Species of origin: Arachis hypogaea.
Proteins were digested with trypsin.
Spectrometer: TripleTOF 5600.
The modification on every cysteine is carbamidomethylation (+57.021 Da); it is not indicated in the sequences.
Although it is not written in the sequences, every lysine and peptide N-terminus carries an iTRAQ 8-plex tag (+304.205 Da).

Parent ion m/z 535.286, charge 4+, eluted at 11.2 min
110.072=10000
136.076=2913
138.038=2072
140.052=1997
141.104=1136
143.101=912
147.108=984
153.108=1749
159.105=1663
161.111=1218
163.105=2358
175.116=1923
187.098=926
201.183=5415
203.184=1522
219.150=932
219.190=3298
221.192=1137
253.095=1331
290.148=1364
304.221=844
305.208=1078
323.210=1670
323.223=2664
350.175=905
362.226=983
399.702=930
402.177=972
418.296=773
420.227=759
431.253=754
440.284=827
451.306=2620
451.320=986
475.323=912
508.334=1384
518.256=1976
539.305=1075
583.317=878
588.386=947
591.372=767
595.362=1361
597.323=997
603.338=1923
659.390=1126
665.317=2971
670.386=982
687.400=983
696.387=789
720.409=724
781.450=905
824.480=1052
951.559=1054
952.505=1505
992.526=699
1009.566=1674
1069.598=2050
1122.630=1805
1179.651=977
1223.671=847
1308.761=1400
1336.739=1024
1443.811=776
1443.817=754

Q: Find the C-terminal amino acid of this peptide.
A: R, that is, arginine.

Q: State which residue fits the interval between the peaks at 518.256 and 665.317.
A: The observed gap, 147.061, agrees with the residue mass of phenylalanine (F), 147.068.

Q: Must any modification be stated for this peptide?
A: No reportable modification.

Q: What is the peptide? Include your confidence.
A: RPEHQGLTLHFVEDR (very strong)

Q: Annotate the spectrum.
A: 175.12 y1, 290.15 y2, 518.26 y4, 665.32 y5, 687.40 b3, 824.48 b4, 1009.57 b6, 1122.63 b7, 1223.67 b8, 1336.74 b9, 670.39 b3-NH3, 992.53 b6-NH3, 603.34 b8-H2O(2+), 1308.76 a9, 110.07 immonium H